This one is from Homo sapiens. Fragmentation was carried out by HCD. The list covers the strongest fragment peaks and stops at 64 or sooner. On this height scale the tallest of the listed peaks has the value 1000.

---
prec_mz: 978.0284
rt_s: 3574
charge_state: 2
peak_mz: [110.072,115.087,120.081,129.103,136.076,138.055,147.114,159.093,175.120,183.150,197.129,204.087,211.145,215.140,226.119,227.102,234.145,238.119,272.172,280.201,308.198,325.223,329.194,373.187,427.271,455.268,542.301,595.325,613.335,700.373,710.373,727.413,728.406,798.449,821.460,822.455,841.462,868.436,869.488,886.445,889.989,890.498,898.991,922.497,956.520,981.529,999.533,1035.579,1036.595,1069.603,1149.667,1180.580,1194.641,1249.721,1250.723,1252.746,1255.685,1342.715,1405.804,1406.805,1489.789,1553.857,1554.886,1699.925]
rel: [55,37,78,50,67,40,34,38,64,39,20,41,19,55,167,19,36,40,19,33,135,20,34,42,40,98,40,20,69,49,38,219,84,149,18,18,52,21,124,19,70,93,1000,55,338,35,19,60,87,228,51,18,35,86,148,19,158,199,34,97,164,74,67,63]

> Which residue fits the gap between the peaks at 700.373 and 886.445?
Subtraction gives 186.072, which matches the residue mass of tryptophan (W) (186.079).

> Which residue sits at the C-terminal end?
R (arginine).

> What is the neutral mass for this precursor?
Multiplying (m/z − 1.00728) by 2 gives a neutral mass of 1954.042 Da.

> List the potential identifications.
GTPPIFSWLSAAPTSLGPR
Confidence: high

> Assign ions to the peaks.
898.991 y17++
956.520 y10+
1069.603 y11+
727.413 y7+
1342.715 y13+
1489.789 y14+
1255.685 y12+
798.449 y8+
308.198 internal-PPI
869.488 y9+
455.268 internal-PPIF
890.498 y17-H2O++ iso1
120.081 immonium F
889.989 y17-H2O++
613.335 b6+
175.120 y1+
1699.925 y16+
841.462 y16-H2O++
700.373 b7+
542.301 internal-PPIFS
238.119 b3-H2O+
183.150 internal-PI-CO
159.093 immonium W
981.529 b9-H2O+
329.194 y3+
868.436 b8-H2O+
595.325 b6-H2O+
999.533 b9+
211.145 internal-PI
272.172 y2+
886.445 b8+

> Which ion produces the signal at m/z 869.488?
Identity of m/z 869.488: y9+ - the last 9 residues (AAPTSLGPR), charge 1+.

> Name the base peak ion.
m/z 898.991 is identified as y17++, representing the last 17 residues (PPIFSWLSAAPTSLGPR), charge 2+.